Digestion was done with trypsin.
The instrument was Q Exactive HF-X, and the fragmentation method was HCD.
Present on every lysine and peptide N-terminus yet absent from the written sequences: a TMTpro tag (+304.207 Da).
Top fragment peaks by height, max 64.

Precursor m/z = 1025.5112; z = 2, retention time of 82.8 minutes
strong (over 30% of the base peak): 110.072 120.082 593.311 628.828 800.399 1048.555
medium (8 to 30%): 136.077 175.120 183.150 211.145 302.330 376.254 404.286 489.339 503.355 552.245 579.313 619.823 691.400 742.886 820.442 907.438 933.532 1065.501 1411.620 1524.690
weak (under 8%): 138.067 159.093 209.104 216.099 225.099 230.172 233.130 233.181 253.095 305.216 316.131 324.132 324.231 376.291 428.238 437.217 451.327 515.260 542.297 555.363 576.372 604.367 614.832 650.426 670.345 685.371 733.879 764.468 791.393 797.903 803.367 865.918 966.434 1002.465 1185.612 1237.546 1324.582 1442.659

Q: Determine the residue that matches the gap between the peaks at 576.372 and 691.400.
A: Gap 115.028: aspartate (D), residue mass 115.027.

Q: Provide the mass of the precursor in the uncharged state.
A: 2049.008 Da. Working: subtract the proton mass 1.00728 from the m/z, then multiply by 2.

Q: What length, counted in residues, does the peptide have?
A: It has 16 residues.

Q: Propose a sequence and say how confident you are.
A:
1. AISDELDHALN[Deamidated]DMTSI, 99%

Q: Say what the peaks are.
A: 110.072 Imm-H, 1048.555 b7, 593.311 b8(2+), 800.399 b12(2+), 628.828 b9(2+), 742.886 b11(2+), 820.442 b5, 691.400 b4, 376.254 b1, 933.532 b6, 907.438 b14-H2O(2+), 619.823 b9-H2O(2+), 489.339 b2, 209.104 HA internal, 305.216 cleaved tag, 225.099 DH-CO internal, 685.371 b10(2+), 791.393 b12-H2O(2+), 576.372 b3, 437.217 LDHA internal, 1185.612 b8, 324.132 DHA internal, 1002.465 y9, 865.918 b13(2+), 733.879 b11-H2O(2+), 253.095 DH internal

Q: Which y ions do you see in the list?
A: y9.